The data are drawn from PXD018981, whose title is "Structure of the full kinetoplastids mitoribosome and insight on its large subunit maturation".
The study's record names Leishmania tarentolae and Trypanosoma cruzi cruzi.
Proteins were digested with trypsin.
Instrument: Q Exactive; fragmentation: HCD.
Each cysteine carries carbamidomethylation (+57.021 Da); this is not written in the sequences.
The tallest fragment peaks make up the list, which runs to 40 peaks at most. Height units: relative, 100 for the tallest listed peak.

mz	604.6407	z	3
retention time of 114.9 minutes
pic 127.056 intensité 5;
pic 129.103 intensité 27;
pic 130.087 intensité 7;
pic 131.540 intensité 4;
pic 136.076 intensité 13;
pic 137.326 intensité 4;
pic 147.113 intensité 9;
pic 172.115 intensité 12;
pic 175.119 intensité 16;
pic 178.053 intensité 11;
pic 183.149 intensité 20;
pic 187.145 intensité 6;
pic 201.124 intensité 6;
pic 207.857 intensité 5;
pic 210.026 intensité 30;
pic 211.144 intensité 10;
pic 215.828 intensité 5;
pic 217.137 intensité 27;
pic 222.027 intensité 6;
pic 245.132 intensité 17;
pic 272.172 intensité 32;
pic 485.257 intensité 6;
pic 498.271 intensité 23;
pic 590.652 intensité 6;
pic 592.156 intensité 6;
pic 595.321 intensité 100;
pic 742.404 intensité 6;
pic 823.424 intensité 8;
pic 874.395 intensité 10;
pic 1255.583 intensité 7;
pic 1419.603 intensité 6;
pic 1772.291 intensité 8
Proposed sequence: MLPISLSSCEVPPEPR
Est. probability: 90%
Modified residues: only the fixed ones; Mass error: +2.5 ppm; Backbone bonds with an ion: 6 of 15; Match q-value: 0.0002
What each peak is: 175.119 -> y1 | 272.172 -> y2 | 498.271 -> y4 | 595.321 -> y5 | 823.424 -> y7 | 245.132 -> b2 | 217.137 -> a2 | 183.149 -> internal-LP-CO | 201.124 -> internal-IS | 211.144 -> internal-LP